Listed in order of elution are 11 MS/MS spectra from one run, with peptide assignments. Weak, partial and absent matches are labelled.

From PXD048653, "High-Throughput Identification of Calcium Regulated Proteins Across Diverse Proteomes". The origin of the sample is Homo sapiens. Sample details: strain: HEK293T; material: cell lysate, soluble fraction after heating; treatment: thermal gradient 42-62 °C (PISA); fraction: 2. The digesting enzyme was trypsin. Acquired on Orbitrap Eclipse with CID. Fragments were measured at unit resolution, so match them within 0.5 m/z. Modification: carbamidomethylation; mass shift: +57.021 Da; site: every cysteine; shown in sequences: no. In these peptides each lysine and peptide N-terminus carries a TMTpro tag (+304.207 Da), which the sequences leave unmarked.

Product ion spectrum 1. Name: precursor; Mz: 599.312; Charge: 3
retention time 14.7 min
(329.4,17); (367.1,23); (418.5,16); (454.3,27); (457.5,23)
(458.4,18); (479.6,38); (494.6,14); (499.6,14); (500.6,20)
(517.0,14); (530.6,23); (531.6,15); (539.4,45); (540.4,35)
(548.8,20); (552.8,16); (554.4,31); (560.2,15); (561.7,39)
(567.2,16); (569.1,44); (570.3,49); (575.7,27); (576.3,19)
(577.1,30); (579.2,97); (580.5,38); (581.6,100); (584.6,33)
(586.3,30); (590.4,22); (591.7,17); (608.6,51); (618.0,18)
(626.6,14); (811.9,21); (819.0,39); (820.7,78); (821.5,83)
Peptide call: CASQVGMTAPGTRR (60%)
Peak labels:
(329.4,17) (y(6)++); (367.1,23) (unassigned); (418.5,16) (unassigned); (454.3,27) (unassigned); (457.5,23) (unassigned)
(458.4,18) (unassigned); (479.6,38) (unassigned); (494.6,14) (unassigned); (499.6,14) (unassigned); (500.6,20) (unassigned)
(517.0,14) (unassigned); (530.6,23) (unassigned); (531.6,15) (unassigned); (539.4,45) (unassigned); (540.4,35) (unassigned)
(548.8,20) (unassigned); (552.8,16) (unassigned); (554.4,31) (unassigned); (560.2,15) (unassigned); (561.7,39) (unassigned)
(567.2,16) (unassigned); (569.1,44) (unassigned); (570.3,49) (b(8)++); (575.7,27) (unassigned); (576.3,19) (unassigned)
(577.1,30) (unassigned); (579.2,97) (unassigned); (580.5,38) (unassigned); (581.6,100) (unassigned); (584.6,33) (unassigned)
(586.3,30) (y(5)); (590.4,22) (unassigned); (591.7,17) (unassigned); (608.6,51) (unassigned); (618.0,18) (unassigned)
(626.6,14) (unassigned); (811.9,21) (b(13)++); (819.0,39) (unassigned); (820.7,78) (unassigned); (821.5,83) (unassigned)

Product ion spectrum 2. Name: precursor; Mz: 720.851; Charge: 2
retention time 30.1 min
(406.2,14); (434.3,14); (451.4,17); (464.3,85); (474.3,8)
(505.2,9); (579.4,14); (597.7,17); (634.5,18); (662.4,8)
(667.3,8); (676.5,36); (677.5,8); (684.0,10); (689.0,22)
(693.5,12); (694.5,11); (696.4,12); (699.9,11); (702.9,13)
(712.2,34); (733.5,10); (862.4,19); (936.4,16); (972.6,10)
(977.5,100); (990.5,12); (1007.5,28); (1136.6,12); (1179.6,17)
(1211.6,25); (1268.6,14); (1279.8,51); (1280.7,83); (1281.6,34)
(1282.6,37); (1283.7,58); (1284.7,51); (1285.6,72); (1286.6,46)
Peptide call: EAEVEDMASR (99%)
Peak labels:
(406.2,14) (a(1)); (434.3,14) (b(1)); (451.4,17) (unassigned); (464.3,85) (y(4)); (474.3,8) (unassigned)
(505.2,9) (b(2)); (579.4,14) (y(5)); (597.7,17) (unassigned); (634.5,18) (b(3)); (662.4,8) (unassigned)
(667.3,8) (unassigned); (676.5,36) (unassigned); (677.5,8) (unassigned); (684.0,10) (unassigned); (689.0,22) (unassigned)
(693.5,12) (unassigned); (694.5,11) (unassigned); (696.4,12) (unassigned); (699.9,11) (unassigned); (702.9,13) (unassigned)
(712.2,34) (parent-H2O++); (733.5,10) (b(4)); (862.4,19) (b(5)); (936.4,16) (y(8)); (972.6,10) (unassigned)
(977.5,100) (b(6)); (990.5,12) (y(9)-NH3); (1007.5,28) (y(9)); (1136.6,12) (unassigned); (1179.6,17) (b(8))
(1211.6,25) (unassigned); (1268.6,14) (unassigned); (1279.8,51) (unassigned); (1280.7,83) (unassigned); (1281.6,34) (unassigned)
(1282.6,37) (unassigned); (1283.7,58) (unassigned); (1284.7,51) (unassigned); (1285.6,72) (unassigned); (1286.6,46) (unassigned)

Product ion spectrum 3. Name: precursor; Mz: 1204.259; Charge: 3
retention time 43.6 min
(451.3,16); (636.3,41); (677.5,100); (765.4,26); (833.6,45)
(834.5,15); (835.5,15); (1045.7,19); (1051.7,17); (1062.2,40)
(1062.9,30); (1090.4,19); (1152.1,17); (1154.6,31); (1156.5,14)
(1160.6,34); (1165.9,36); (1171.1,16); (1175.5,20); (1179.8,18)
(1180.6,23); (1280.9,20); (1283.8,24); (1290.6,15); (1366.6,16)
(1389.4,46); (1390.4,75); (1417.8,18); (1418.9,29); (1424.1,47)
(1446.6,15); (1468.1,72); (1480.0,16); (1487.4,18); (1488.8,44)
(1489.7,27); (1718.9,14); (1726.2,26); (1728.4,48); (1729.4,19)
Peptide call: SEDEPPAASASAAPPPQRDEEEPDGVPEK (90%)
Peak labels:
(451.3,16) (y(1)); (636.3,41) (b(3)); (677.5,100) (y(3)); (765.4,26) (b(4)); (833.6,45) (y(5))
(834.5,15) (unassigned); (835.5,15) (unassigned); (1045.7,19) (y(7)); (1051.7,17) (unassigned); (1062.2,40) (y(16)++)
(1062.9,30) (unassigned); (1090.4,19) (b(19)++); (1152.1,17) (unassigned); (1154.6,31) (b(20)++); (1156.5,14) (unassigned)
(1160.6,34) (unassigned); (1165.9,36) (unassigned); (1171.1,16) (unassigned); (1175.5,20) (unassigned); (1179.8,18) (unassigned)
(1180.6,23) (unassigned); (1280.9,20) (unassigned); (1283.8,24) (b(22)++); (1290.6,15) (unassigned); (1366.6,16) (unassigned)
(1389.4,46) (unassigned); (1390.4,75) (unassigned); (1417.8,18) (b(12)); (1418.9,29) (unassigned); (1424.1,47) (y(25)++)
(1446.6,15) (unassigned); (1468.1,72) (b(26)++); (1480.0,16) (unassigned); (1487.4,18) (unassigned); (1488.8,44) (b(13))
(1489.7,27) (b(13) 13C); (1718.9,14) (unassigned); (1726.2,26) (unassigned); (1728.4,48) (unassigned); (1729.4,19) (unassigned)

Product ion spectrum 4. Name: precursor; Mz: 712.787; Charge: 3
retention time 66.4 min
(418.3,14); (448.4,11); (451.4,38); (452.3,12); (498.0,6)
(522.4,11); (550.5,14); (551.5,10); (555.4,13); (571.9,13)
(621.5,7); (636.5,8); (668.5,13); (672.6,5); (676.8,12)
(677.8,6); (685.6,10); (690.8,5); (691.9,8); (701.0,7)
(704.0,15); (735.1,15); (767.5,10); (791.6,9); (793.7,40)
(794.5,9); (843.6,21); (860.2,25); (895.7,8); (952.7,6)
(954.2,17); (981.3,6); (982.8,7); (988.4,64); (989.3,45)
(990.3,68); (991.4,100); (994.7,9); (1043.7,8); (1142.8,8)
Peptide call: LHIVQVVCKK (99%)
Peak labels:
(418.3,14) (b(1)); (448.4,11) (b(5)++); (451.4,38) (y(1)); (452.3,12) (y(1) 13C); (498.0,6) (b(6)++)
(522.4,11) (y(3)++); (550.5,14) (unassigned); (551.5,10) (unassigned); (555.4,13) (b(2)); (571.9,13) (y(4)++)
(621.5,7) (y(5)++); (636.5,8) (unassigned); (668.5,13) (b(3)); (672.6,5) (unassigned); (676.8,12) (unassigned)
(677.8,6) (unassigned); (685.6,10) (y(6)++); (690.8,5) (unassigned); (691.9,8) (unassigned); (701.0,7) (unassigned)
(704.0,15) (unassigned); (735.1,15) (y(7)++); (767.5,10) (b(4)); (791.6,9) (y(8)++); (793.7,40) (unassigned)
(794.5,9) (unassigned); (843.6,21) (b(9)++); (860.2,25) (y(9)++); (895.7,8) (b(5)); (952.7,6) (unassigned)
(954.2,17) (unassigned); (981.3,6) (unassigned); (982.8,7) (unassigned); (988.4,64) (unassigned); (989.3,45) (unassigned)
(990.3,68) (unassigned); (991.4,100) (unassigned); (994.7,9) (b(6)); (1043.7,8) (y(3)); (1142.8,8) (y(4))

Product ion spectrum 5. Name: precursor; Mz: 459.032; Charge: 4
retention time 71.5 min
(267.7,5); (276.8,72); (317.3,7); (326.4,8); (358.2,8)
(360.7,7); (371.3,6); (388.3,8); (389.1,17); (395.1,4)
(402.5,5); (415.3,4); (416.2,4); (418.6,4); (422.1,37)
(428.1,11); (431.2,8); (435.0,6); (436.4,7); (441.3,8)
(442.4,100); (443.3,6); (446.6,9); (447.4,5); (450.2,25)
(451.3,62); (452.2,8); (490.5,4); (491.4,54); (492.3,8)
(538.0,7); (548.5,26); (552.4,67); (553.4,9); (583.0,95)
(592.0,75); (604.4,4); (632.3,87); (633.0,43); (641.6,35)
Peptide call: ADLHGAIISVTK (99%)
Peak labels:
(267.7,5) (unassigned); (276.8,72) (y(2)++); (317.3,7) (unassigned); (326.4,8) (unassigned); (358.2,8) (unassigned)
(360.7,7) (unassigned); (371.3,6) (unassigned); (388.3,8) (unassigned); (389.1,17) (unassigned); (395.1,4) (unassigned)
(402.5,5) (unassigned); (415.3,4) (unassigned); (416.2,4) (unassigned); (418.6,4) (unassigned); (422.1,37) (unassigned)
(428.1,11) (unassigned); (431.2,8) (unassigned); (435.0,6) (unassigned); (436.4,7) (unassigned); (441.3,8) (unassigned)
(442.4,100) (unassigned); (443.3,6) (unassigned); (446.6,9) (unassigned); (447.4,5) (unassigned); (450.2,25) (unassigned)
(451.3,62) (y(1)); (452.2,8) (y(1) 13C); (490.5,4) (unassigned); (491.4,54) (b(2)); (492.3,8) (b(2) 13C)
(538.0,7) (unassigned); (548.5,26) (b(8)++); (552.4,67) (y(2)); (553.4,9) (y(2) 13C); (583.0,95) (unassigned)
(592.0,75) (b(9)++); (604.4,4) (b(3)); (632.3,87) (unassigned); (633.0,43) (unassigned); (641.6,35) (b(10)++)

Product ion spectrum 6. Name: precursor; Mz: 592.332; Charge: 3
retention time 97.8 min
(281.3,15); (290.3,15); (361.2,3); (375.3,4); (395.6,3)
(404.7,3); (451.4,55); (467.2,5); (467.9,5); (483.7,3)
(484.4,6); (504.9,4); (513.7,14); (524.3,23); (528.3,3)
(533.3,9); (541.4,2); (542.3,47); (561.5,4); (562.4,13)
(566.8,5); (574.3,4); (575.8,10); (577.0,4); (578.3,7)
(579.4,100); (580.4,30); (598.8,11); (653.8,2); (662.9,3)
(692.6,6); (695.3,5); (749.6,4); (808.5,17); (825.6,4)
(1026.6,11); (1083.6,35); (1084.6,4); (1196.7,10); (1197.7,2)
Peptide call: QFSSVDDLQK (99%)
Peak labels:
(281.3,15) (unassigned); (290.3,15) (y(2)++); (361.2,3) (unassigned); (375.3,4) (unassigned); (395.6,3) (unassigned)
(404.7,3) (unassigned); (451.4,55) (y(1)); (467.2,5) (unassigned); (467.9,5) (unassigned); (483.7,3) (unassigned)
(484.4,6) (unassigned); (504.9,4) (unassigned); (513.7,14) (unassigned); (524.3,23) (unassigned); (528.3,3) (unassigned)
(533.3,9) (b(7)-H2O++); (541.4,2) (unassigned); (542.3,47) (b(7)++); (561.5,4) (y(2)-H2O); (562.4,13) (b(2)-H2O or y(2)-NH3)
(566.8,5) (unassigned); (574.3,4) (unassigned); (575.8,10) (unassigned); (577.0,4) (unassigned); (578.3,7) (unassigned)
(579.4,100) (y(2)); (580.4,30) (unassigned); (598.8,11) (b(8)++ or y(8)++); (653.8,2) (b(9)-H2O++); (662.9,3) (unassigned)
(692.6,6) (y(3)); (695.3,5) (unassigned); (749.6,4) (unassigned); (808.5,17) (unassigned); (825.6,4) (unassigned)
(1026.6,11) (unassigned); (1083.6,35) (b(7)); (1084.6,4) (b(7) 13C); (1196.7,10) (b(8)); (1197.7,2) (b(8) 13C)

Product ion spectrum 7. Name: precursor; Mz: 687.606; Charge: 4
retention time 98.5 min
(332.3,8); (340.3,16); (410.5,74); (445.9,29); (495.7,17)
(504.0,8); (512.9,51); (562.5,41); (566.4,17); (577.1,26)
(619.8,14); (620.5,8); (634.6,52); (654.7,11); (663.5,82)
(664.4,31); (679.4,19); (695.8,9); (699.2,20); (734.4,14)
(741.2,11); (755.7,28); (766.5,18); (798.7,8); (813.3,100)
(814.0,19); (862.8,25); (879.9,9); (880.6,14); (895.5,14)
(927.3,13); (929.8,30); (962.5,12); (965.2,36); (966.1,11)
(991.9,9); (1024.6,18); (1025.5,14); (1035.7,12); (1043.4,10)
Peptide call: M[Oxidation]NLSEEVDLEDYVARPDK (99%)
Peak labels:
(332.3,8) (y(3)++); (340.3,16) (unassigned); (410.5,74) (y(4)++); (445.9,29) (y(5)++); (495.7,17) (unassigned)
(504.0,8) (unassigned); (512.9,51) (b(6)++); (562.5,41) (b(7)++); (566.4,17) (y(2) or b(2)); (577.1,26) (y(7)++)
(619.8,14) (unassigned); (620.5,8) (unassigned); (634.6,52) (y(8)++); (654.7,11) (unassigned); (663.5,82) (y(3))
(664.4,31) (y(3) 13C); (679.4,19) (b(3)); (695.8,9) (unassigned); (699.2,20) (y(9)++); (734.4,14) (unassigned)
(741.2,11) (b(10)++); (755.7,28) (y(10)++); (766.5,18) (b(4)); (798.7,8) (b(11)++); (813.3,100) (y(11)++)
(814.0,19) (unassigned); (862.8,25) (y(12)++); (879.9,9) (b(12)++); (880.6,14) (unassigned); (895.5,14) (b(5))
(927.3,13) (y(13)++); (929.8,30) (b(13)++); (962.5,12) (unassigned); (965.2,36) (b(14)++); (966.1,11) (unassigned)
(991.9,9) (y(14)++); (1024.6,18) (b(6)); (1025.5,14) (b(6) 13C); (1035.7,12) (unassigned); (1043.4,10) (b(15)++)

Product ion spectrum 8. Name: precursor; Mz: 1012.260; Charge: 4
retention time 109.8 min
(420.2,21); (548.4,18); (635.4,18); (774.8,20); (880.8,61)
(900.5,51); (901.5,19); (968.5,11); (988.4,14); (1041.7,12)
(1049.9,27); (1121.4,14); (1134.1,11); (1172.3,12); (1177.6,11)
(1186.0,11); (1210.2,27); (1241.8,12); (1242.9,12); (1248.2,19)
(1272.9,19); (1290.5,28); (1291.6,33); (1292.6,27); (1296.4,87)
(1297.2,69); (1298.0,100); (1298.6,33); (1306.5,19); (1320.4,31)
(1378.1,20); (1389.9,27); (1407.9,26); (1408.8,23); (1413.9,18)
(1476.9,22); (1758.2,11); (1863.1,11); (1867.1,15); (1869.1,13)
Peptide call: DISSSLNSLADSNAREFEEESKQPGVSEQQR (90%)
Peak labels:
(420.2,21) (b(1)); (548.4,18) (unassigned); (635.4,18) (unassigned); (774.8,20) (y(11)++); (880.8,61) (y(20)+++)
(900.5,51) (y(8)); (901.5,19) (y(8) 13C); (968.5,11) (unassigned); (988.4,14) (unassigned); (1041.7,12) (y(15)++)
(1049.9,27) (b(23)+++); (1121.4,14) (b(18)++); (1134.1,11) (b(26)+++); (1172.3,12) (y(29)+++); (1177.6,11) (unassigned)
(1186.0,11) (b(19)++); (1210.2,27) (unassigned); (1241.8,12) (unassigned); (1242.9,12) (unassigned); (1248.2,19) (unassigned)
(1272.9,19) (unassigned); (1290.5,28) (unassigned); (1291.6,33) (b(30)+++); (1292.6,27) (unassigned); (1296.4,87) (unassigned)
(1297.2,69) (unassigned); (1298.0,100) (unassigned); (1298.6,33) (unassigned); (1306.5,19) (unassigned); (1320.4,31) (y(20)++)
(1378.1,20) (y(21)++); (1389.9,27) (b(11)-H2O); (1407.9,26) (b(11)); (1408.8,23) (b(11) 13C); (1413.9,18) (unassigned)
(1476.9,22) (b(12)-H2O); (1758.2,11) (unassigned); (1863.1,11) (unassigned); (1867.1,15) (unassigned); (1869.1,13) (unassigned)

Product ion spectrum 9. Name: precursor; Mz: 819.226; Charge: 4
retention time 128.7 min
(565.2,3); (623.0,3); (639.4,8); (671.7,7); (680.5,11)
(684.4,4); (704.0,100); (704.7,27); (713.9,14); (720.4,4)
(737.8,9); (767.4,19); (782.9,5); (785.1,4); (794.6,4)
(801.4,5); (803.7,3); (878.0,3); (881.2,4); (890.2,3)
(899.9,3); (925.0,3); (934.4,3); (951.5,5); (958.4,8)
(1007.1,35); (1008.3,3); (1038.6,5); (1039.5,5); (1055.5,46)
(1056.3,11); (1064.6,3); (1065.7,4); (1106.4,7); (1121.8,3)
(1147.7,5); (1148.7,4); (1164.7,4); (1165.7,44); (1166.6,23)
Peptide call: EFVSPSLTPPPAIAHPALPTIPERK (90%)
Peak labels:
(565.2,3) (unassigned); (623.0,3) (unassigned); (639.4,8) (unassigned); (671.7,7) (unassigned); (680.5,11) (b(3))
(684.4,4) (unassigned); (704.0,100) (y(17)+++); (704.7,27) (unassigned); (713.9,14) (y(10)++); (720.4,4) (unassigned)
(737.8,9) (y(18)+++); (767.4,19) (b(4)); (782.9,5) (unassigned); (785.1,4) (unassigned); (794.6,4) (unassigned)
(801.4,5) (unassigned); (803.7,3) (unassigned); (878.0,3) (unassigned); (881.2,4) (unassigned); (890.2,3) (unassigned)
(899.9,3) (unassigned); (925.0,3) (b(15)++); (934.4,3) (unassigned); (951.5,5) (b(6)); (958.4,8) (y(15)++)
(1007.1,35) (y(16)++); (1008.3,3) (unassigned); (1038.6,5) (unassigned); (1039.5,5) (unassigned); (1055.5,46) (y(17)++)
(1056.3,11) (unassigned); (1064.6,3) (b(7)); (1065.7,4) (b(18)++); (1106.4,7) (unassigned); (1121.8,3) (unassigned)
(1147.7,5) (b(8)-H2O); (1148.7,4) (b(8)-H2O 13C); (1164.7,4) (b(20)++); (1165.7,44) (b(8)); (1166.6,23) (b(8) 13C)

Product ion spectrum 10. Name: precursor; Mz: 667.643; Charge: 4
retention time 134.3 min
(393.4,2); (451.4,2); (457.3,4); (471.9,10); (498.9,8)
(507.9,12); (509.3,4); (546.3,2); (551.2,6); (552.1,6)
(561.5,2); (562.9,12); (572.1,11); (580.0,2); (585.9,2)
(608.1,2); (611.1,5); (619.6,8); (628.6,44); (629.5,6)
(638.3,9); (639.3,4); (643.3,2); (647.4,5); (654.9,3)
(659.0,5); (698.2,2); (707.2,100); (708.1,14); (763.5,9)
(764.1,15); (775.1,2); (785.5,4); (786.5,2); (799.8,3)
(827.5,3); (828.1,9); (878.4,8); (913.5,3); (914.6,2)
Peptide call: M[Oxidation]SVFQTQLPTLGVGALKPR (90%)
Peak labels:
(393.4,2) (unassigned); (451.4,2) (unassigned); (457.3,4) (unassigned); (471.9,10) (y(11)+++); (498.9,8) (unassigned)
(507.9,12) (b(6)++); (509.3,4) (unassigned); (546.3,2) (unassigned); (551.2,6) (unassigned); (552.1,6) (unassigned)
(561.5,2) (unassigned); (562.9,12) (unassigned); (572.1,11) (b(7)++); (580.0,2) (unassigned); (585.9,2) (unassigned)
(608.1,2) (y(9)++); (611.1,5) (unassigned); (619.6,8) (unassigned); (628.6,44) (y(15)+++); (629.5,6) (unassigned)
(638.3,9) (b(3)); (639.3,4) (b(3) 13C); (643.3,2) (unassigned); (647.4,5) (unassigned); (654.9,3) (unassigned)
(659.0,5) (unassigned); (698.2,2) (unassigned); (707.2,100) (y(11)++); (708.1,14) (unassigned); (763.5,9) (y(12)++)
(764.1,15) (unassigned); (775.1,2) (unassigned); (785.5,4) (b(4)); (786.5,2) (b(4) 13C); (799.8,3) (unassigned)
(827.5,3) (y(13)++); (828.1,9) (unassigned); (878.4,8) (unassigned); (913.5,3) (b(5)); (914.6,2) (b(5) 13C)

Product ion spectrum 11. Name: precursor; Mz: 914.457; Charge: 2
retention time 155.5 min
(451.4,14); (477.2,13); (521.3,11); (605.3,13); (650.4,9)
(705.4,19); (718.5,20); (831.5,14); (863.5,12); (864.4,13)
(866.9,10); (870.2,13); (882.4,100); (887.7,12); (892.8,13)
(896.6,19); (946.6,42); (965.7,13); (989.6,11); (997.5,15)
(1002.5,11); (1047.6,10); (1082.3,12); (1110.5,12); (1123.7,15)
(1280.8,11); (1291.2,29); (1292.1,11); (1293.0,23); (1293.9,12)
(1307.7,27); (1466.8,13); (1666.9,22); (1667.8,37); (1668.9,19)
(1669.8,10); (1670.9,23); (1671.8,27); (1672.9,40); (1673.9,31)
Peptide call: GWGLLDTMEQMSR (99%)
Peak labels:
(451.4,14) (unassigned); (477.2,13) (unassigned); (521.3,11) (y(4)); (605.3,13) (b(3)); (650.4,9) (y(5))
(705.4,19) (unassigned); (718.5,20) (b(4)); (831.5,14) (b(5)); (863.5,12) (unassigned); (864.4,13) (y(7)-H2O)
(866.9,10) (unassigned); (870.2,13) (unassigned); (882.4,100) (y(7)); (887.7,12) (unassigned); (892.8,13) (unassigned)
(896.6,19) (unassigned); (946.6,42) (b(6)); (965.7,13) (unassigned); (989.6,11) (unassigned); (997.5,15) (y(8))
(1002.5,11) (unassigned); (1047.6,10) (b(7)); (1082.3,12) (unassigned); (1110.5,12) (y(9)); (1123.7,15) (unassigned)
(1280.8,11) (y(11)); (1291.2,29) (unassigned); (1292.1,11) (unassigned); (1293.0,23) (unassigned); (1293.9,12) (unassigned)
(1307.7,27) (b(9)); (1466.8,13) (y(12)); (1666.9,22) (unassigned); (1667.8,37) (unassigned); (1668.9,19) (unassigned)
(1669.8,10) (unassigned); (1670.9,23) (unassigned); (1671.8,27) (unassigned); (1672.9,40) (unassigned); (1673.9,31) (unassigned)